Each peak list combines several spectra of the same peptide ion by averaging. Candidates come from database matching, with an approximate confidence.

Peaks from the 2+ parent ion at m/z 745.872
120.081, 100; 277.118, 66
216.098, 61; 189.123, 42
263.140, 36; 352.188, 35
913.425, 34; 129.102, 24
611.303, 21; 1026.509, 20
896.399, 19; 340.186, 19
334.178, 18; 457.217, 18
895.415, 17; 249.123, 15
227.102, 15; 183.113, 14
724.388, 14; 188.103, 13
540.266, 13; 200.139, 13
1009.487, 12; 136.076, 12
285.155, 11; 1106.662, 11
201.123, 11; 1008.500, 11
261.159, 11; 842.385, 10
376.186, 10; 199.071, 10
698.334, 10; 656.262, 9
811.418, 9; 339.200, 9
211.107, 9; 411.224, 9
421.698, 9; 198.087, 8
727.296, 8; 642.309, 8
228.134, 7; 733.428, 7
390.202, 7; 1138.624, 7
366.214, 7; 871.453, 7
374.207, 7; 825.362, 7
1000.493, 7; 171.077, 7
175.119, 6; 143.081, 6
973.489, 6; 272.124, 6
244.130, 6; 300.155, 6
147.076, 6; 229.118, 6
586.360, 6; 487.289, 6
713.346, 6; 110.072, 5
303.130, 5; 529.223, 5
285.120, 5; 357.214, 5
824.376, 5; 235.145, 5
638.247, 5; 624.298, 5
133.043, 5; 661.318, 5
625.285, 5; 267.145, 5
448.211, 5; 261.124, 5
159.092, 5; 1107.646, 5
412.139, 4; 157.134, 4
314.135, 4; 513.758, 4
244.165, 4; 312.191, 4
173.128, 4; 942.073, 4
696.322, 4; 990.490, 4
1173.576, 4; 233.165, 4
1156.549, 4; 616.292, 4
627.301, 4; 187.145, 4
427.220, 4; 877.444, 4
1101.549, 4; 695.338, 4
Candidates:
- NTSPEIAEAIFEVA (confident, 99%)
Modifications: none | Formula: C66H103N15O24 | Matched intensity: 47% | Bonds covered: 10 of 13 | Taxon: Escherichia coli
Fragment matches:
mz,ion
120.081,imm. F
188.103,a2+
189.123,y2+
198.087,b2-H2O+
199.071,b2-NH3+
216.098,b2+
272.124,AEA internal
285.120,b3-H2O+
300.155,y3-H2O+
303.130,b3+
314.135,SPE internal
340.186,PEI internal
376.186,FEV internal
390.202,IFE internal
411.224,PEIA internal
427.220,SPEI internal
529.223,b5+
540.266,PEIAE internal
611.303,PEIAEA internal
624.298,b6-H2O+
625.285,b6-NH3+
642.309,b6+
695.338,b7-H2O+
696.322,b7-NH3+
713.346,b7+
824.376,b8-H2O+
825.362,b8-NH3+
842.385,b8+
895.415,b9-H2O+
896.399,b9-NH3+
913.425,b9+
1008.500,b10-H2O+
1009.487,b10-NH3+
1026.509,b10+
1156.549,b11-NH3+
1173.576,b11+

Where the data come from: This one is from Escherichia coli. Fragmentation mode: HCD.